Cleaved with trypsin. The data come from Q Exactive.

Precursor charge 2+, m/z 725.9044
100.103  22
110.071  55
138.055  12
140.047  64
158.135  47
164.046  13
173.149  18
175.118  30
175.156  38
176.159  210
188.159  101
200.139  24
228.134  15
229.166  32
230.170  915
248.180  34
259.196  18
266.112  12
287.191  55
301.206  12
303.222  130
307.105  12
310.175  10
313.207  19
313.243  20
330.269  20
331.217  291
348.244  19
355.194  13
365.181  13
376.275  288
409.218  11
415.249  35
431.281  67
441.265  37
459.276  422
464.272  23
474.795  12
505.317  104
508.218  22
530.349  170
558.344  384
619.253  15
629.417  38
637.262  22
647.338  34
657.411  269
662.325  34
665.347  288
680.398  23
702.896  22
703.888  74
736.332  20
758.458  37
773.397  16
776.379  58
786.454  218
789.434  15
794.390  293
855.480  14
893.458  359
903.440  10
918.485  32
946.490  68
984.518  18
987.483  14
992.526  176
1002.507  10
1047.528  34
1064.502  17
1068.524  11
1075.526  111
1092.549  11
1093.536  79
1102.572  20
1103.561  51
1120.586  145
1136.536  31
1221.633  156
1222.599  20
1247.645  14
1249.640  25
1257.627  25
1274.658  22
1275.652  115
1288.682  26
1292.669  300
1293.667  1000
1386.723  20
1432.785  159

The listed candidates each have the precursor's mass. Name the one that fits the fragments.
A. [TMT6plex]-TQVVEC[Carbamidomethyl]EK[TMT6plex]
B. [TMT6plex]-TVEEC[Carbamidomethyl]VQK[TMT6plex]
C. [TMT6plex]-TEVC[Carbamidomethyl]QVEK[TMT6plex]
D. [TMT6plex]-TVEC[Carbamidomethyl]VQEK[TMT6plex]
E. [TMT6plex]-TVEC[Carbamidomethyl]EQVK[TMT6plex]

A. b and y ions with a match: 14 for A, 4 for B, 6 for C, 6 for D and 4 for E.

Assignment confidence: high, 99%
Annotation:
200.139 int. QV-CO
228.134 int. QV
230.170 tag ion
303.222 a1
331.217 b1
376.275 y1
431.281 a2
441.265 b2-H2O
459.276 b2
505.317 y2
530.349 a3
558.344 b3
629.417 a4
647.338 y3-H2O
657.411 b4
665.347 y3
758.458 a5
776.379 y4-H2O
786.454 b5
794.390 y4
893.458 y5
918.485 a6
946.490 b6
992.526 y6
1047.528 a7
1075.526 b7
1102.572 y7-H2O
1103.561 y7-NH3
1120.586 y7